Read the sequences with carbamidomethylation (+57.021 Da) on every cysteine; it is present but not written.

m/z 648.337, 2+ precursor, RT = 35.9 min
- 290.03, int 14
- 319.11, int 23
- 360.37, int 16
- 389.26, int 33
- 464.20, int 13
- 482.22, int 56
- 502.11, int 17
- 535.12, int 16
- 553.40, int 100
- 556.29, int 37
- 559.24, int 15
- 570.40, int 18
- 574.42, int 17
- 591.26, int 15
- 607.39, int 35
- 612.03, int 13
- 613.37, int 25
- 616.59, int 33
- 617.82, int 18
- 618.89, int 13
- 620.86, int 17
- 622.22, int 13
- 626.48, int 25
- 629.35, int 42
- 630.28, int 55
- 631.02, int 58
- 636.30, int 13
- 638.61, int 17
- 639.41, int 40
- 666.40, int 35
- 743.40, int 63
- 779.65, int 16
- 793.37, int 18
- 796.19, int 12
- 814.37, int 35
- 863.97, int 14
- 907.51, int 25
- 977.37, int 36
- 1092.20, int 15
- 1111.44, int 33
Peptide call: ALGM(+15.99)QLIAYDGK
Probability: 0.99
Monoisotopic mass: 1294.6591 Da | Share of listed intensity explained: 54% | Measured neutral mass: 1294.659 Da | Stretches of unproven order: A1-L2, G3-M4, D10-K12
Assigned peaks: 319.11 (y3) | 482.22 (y4) | 553.40 (y5) | 666.40 (y6) | 779.65 (y7) | 907.51 (y8) | 1111.44 (y10) | 556.29 (y10(2+)) | 389.26 (b4) | 630.28 (b6) | 743.40 (b7) | 814.37 (b8) | 977.37 (b9) | 464.20 (y4-H2O) | 639.41 (p-H2O(2+))

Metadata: The analysed material came from Verticillium longisporum. Recorded for this sample: strain: Vl43; material: culture supernatant (exoproteome); medium: simulated xylem medium; time: 4 days in test medium after 4 days pre-culture. The protein sample was treated with trypsin for digestion. Precursors were fragmented using CID; instrument: LTQ Orbitrap Velos. Fragments were measured at unit resolution, so match them within 0.5 m/z.